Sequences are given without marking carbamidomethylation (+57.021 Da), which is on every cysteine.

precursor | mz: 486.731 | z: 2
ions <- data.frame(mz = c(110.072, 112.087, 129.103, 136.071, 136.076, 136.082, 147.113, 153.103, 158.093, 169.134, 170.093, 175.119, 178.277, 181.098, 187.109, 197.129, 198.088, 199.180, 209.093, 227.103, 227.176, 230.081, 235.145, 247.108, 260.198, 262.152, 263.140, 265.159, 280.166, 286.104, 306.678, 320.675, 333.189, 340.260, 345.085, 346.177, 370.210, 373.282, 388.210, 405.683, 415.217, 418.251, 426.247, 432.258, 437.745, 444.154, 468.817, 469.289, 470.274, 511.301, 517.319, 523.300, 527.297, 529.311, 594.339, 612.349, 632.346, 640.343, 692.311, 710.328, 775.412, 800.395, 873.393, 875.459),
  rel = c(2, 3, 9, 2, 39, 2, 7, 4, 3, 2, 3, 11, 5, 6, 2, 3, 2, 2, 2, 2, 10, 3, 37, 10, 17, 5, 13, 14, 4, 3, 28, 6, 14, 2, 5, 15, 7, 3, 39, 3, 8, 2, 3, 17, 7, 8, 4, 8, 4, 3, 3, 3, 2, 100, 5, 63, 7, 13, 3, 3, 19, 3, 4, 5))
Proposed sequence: VYT[Phospho]PVASR 99%
Formula: C40H66N11O15P
Monoisotopic mass: 971.4477 Da
Bonds covered: 7 of 7
Measured neutral mass: 971.447 Da
Fragment ions:
| m/z | ion |
|---|---|
| 112.087 | imm(R-17) |
| 136.076 | imm(Y) |
| 158.093 | y1-17 |
| 169.134 | internal PV-28 |
| 175.119 | y1 |
| 197.129 | internal PV |
| 235.145 | a2 |
| 262.152 | y2 |
| 263.140 | b2 |
| 265.159 | y5^2 |
| 306.678 | y6-98^2 |
| 333.189 | y3 |
| 345.085 | internal YT[Phospho] |
| 346.177 | b3-98 |
| 388.210 | y7-98^2 |
| 432.258 | y4 |
| 437.745 | precursor-98^2 |
| 444.154 | b3 |
| 511.301 | y5-18 |
| 529.311 | y5 |
| 612.349 | y6-98 |
| 692.311 | y6-18 |
| 710.328 | y6 |
| 775.412 | y7-98 |
| 873.393 | y7 |

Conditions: The study's record names Saccharomyces cerevisiae and Homo sapiens. Sample details: extract: phosphopeptides (Fe(III)-IMAC enrichment). The data come from Orbitrap Fusion Lumos.